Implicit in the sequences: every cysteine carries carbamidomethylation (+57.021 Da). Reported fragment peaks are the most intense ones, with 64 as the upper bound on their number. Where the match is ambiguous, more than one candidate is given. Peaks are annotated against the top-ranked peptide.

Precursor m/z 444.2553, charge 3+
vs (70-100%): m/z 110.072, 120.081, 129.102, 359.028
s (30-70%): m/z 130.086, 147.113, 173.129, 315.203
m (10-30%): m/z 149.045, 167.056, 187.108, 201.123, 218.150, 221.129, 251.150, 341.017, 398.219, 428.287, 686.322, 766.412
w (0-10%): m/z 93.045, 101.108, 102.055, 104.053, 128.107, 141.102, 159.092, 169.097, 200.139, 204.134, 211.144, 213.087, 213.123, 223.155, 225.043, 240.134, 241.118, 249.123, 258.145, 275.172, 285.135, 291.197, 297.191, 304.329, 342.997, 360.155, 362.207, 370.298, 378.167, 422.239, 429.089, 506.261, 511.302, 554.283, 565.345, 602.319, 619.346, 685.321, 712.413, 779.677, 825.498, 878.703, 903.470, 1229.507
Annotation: {"110.072": "immonium H", "120.081": "immonium F", "129.102": "y1-H2O", "315.203": "y3", "130.086": "y1-NH3", "147.113": "y1", "398.219": "internal-LFH", "251.150": "internal-HI", "201.123": "y2-NH3", "218.150": "y2", "221.129": "internal-TF-CO", "766.412": "b6", "428.287": "y4", "223.155": "internal-HI-CO", "249.123": "internal-TF", "169.097": "internal-PA", "141.102": "internal-PA-CO", "240.134": "b2-H2O", "211.144": "internal-IP", "285.135": "internal-FH", "903.470": "b7", "619.346": "b5", "712.413": "y6", "511.302": "internal-LFHI", "565.345": "y5", "506.261": "b4", "241.118": "b2-NH3", "360.155": "internal-ETF-H2O", "102.055": "immonium E", "258.145": "b2", "602.319": "b5-NH3", "297.191": "y3-H2O", "101.108": "a1", "200.139": "y2-H2O", "825.498": "y7", "378.167": "internal-ETF", "362.207": "internal-TFL"}
Possible identities:
1. KETFLFHIPAK: high, 99%
Molecular formula: C65H99N15O15 | Monoisotopic mass: 1329.7445 Da | Precursor error: -0.3 ppm | Bond coverage: 8 of 10 | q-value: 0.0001

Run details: Proteolysis was carried out with trypsin. The measurements were made on Q Exactive.